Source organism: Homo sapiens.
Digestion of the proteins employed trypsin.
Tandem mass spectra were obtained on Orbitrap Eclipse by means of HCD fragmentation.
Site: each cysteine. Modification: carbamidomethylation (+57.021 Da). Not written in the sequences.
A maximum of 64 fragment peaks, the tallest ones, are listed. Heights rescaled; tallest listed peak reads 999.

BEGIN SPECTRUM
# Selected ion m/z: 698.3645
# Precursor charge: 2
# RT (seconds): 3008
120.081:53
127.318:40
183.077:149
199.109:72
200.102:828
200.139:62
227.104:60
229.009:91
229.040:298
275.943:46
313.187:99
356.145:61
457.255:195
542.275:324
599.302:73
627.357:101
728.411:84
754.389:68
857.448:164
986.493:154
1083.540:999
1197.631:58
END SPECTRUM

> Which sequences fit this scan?
AQIPEETGLPQGR (0.99)

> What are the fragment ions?
y10 1083.540, b2 200.102, y10(2+) 542.275, y4 457.255, y8 857.448, y9 986.493, b2-17 183.077, y6 627.357, b3 313.187, y7 728.411, int PE-28 199.109, int PEE 356.145, int PE 227.104

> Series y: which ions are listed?
y4, y6, y7, y8, y9 and y10.

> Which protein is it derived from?
Calmodulin-regulated spectrin-associated protein 2 (CAMSAP2, Q08AD1), residues 739 to 751.

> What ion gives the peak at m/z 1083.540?
The peak at m/z 1083.540 is assigned to y10, which represents the last 10 residues (PEETGLPQGR), charge 1+.

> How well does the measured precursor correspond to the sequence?
Using the theoretical m/z of 698.3650, one obtains an error of -0.7 ppm.